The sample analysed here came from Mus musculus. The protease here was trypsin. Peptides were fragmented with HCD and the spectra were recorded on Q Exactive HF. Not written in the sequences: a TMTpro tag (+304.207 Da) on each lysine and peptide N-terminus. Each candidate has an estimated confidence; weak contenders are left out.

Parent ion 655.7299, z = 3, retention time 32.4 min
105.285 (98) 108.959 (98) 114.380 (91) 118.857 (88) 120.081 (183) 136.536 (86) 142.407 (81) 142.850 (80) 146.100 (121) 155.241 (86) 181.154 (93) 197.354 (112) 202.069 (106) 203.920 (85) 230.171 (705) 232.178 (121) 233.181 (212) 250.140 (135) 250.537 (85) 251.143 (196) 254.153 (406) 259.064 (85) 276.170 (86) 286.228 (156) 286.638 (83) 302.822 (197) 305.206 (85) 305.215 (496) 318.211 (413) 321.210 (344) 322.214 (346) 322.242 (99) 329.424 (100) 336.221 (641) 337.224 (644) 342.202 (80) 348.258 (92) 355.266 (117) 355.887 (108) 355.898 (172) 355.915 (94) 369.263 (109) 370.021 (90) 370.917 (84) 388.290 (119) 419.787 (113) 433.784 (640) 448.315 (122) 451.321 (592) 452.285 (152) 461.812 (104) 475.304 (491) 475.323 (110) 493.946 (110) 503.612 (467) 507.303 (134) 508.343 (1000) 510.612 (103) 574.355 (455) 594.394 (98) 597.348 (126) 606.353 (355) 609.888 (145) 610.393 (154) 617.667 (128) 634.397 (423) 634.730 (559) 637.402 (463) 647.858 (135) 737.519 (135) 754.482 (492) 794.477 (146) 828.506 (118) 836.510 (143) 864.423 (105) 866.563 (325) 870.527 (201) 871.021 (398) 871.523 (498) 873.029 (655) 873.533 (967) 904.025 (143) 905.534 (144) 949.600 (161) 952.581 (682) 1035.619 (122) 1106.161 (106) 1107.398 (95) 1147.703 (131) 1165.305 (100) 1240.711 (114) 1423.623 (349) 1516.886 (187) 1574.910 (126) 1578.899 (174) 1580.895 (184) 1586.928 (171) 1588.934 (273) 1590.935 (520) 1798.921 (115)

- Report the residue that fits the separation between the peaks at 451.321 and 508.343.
  A difference of 57.022 is observed; it matches glycine (G), residue mass 57.021.

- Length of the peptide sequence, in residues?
  9 residues in total.

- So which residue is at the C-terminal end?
  The residue is lysine (K).

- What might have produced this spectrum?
  KEM[+15.9949]PTVFGK (very strong, 99%)

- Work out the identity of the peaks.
  y1 (451.321); y2 (508.343); y4 (754.482); y6 (952.581); b1 (737.519); b1++ (369.263); b2 (866.563); b2++ (433.784); b3++ (507.303); b5++ (606.353); y3-H2O (637.402); y7-CH4SO (1035.619); b3-CH4SO (949.600); b5-CH4SO (1147.703); b5-H2O++ (597.348); precursor-CH4SO+++ (634.397); immonium F (120.081); intact tag (305.215); precursor-CH4SO+++ iso1 (634.730)

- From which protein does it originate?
  EH domain-containing protein 2 (Ehd2, Q8BH64), residues 316 to 324.